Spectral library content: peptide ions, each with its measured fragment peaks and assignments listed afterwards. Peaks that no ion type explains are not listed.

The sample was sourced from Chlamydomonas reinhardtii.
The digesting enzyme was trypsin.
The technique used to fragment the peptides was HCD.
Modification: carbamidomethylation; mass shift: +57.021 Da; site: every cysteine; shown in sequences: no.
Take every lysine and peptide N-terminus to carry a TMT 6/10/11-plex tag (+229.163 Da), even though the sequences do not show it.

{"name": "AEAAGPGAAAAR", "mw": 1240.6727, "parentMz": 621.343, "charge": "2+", "data": [[112.087, 15, "imm. R-NH3"], [158.092, 26, "y(1)-NH3+"], [175.118, 100, "y(1)+"], [212.102, 6, "int. GPG"], [230.169, 92, "tag ion"], [246.155, 7, "y(2)+"], [273.211, 13, "a(1)+"], [301.207, 15, "b(1)+"], [402.252, 28, "a(2)+"], [430.248, 37, "b(2)+"], [501.286, 14, "b(3)+"], [572.322, 15, "b(4)+"], [612.335, 10, "p-H2O++"], [629.343, 29, "b(5)+"], [670.359, 16, "y(8)+"], [741.398, 29, "y(9)+"], [783.417, 29, "b(7)+"], [812.434, 32, "y(10)+"], [854.455, 14, "b(8)+"], [925.490, 16, "b(9)+"], [941.476, 16, "y(11)+"]]}
Confidence: 99%

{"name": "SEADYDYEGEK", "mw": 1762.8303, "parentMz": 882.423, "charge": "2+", "data": [[230.169, 100, "tag ion"], [289.206, 5, "a(1)+"], [317.200, 17, "b(1)+"], [376.274, 39, "y(1)+"], [418.248, 14, "a(2)+"], [446.243, 36, "b(2)+"], [517.280, 15, "b(3)+"], [562.337, 51, "y(3)+"], [632.306, 86, "b(4)+"], [691.379, 19, "y(4)+"], [767.375, 4, "a(5)+"], [795.368, 7, "b(5)+"], [854.442, 42, "y(5)+"], [873.414, 4, "p-H2O++"], [910.395, 70, "b(6)+"], [969.468, 15, "y(6)+"], [1073.454, 14, "b(7)+"], [1132.532, 34, "y(7)+"], [1202.501, 25, "b(8)+"], [1318.600, 14, "y(9)+"], [1388.558, 11, "b(10)+"]]}
Confidence: 99%

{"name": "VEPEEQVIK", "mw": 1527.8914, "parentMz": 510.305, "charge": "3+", "data": [[199.107, 4, "int. EP-CO"], [200.138, 2, "int. QV-CO"], [209.091, 1, "int. EP-H2O"], [227.102, 8, "int. EP"], [228.133, 1, "int. QV"], [230.112, 1, "int. EQ-CO"], [230.169, 55, "tag ion"], [240.097, 11, "int. EQ-H2O"], [258.107, 4, "int. EQ"], [301.243, 9, "a(1)+"], [329.237, 21, "b(1)+"], [338.133, 4, "int. EPE-H2O"], [356.144, 3, "int. EPE"], [376.274, 85, "y(1)+"], [430.284, 7, "a(2)+"], [440.268, 4, "b(2)-H2O+"], [458.279, 86, "b(2)+"], [484.201, 1, "int. PEEQ"], [489.358, 100, "y(2)+"], [555.331, 11, "b(3)+"], [588.426, 26, "y(3)+"], [656.379, 14, "a(4)+"], [666.365, 1, "b(4)-H2O+"], [684.374, 58, "b(4)+"], [699.460, 6, "y(4)-NH3+"], [716.483, 3, "y(4)+"], [785.420, 11, "a(5)+"], [795.404, 3, "b(5)-H2O+"], [813.416, 27, "b(5)+"], [913.482, 7, "a(6)+"], [923.470, 3, "b(6)-H2O+"], [941.472, 18, "b(6)+"]]}
Confidence: 99%

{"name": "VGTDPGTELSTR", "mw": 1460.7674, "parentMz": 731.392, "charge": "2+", "data": [[112.087, 2, "imm. R-NH3"], [158.092, 4, "y(1)-NH3+"], [175.118, 13, "y(1)+"], [230.169, 48, "tag ion"], [259.139, 2, "y(2)-NH3+"], [276.166, 1, "y(2)+"], [301.243, 10, "a(1)+"], [329.237, 10, "b(1)+"], [363.196, 1, "y(3)+"], [385.170, 2, "int. PGTE"], [386.258, 5, "b(2)+"], [459.310, 1, "a(3)+"], [476.281, 8, "y(4)+"], [487.306, 5, "b(3)+"], [498.255, 1, "int. PGTEL"], [567.278, 1, "y(11)++"], [602.332, 61, "b(4)+"], [722.381, 2, "p-H2O++"], [756.407, 2, "b(6)+"], [839.445, 2, "b(7)-H2O+"], [842.434, 4, "y(8)-H2O+"], [843.418, 4, "y(8)-NH3+"], [860.443, 100, "y(8)+"], [975.464, 1, "y(9)+"], [986.493, 7, "b(8)+"], [1099.575, 2, "b(9)+"], [1133.537, 4, "y(11)+"]]}
Confidence: 99%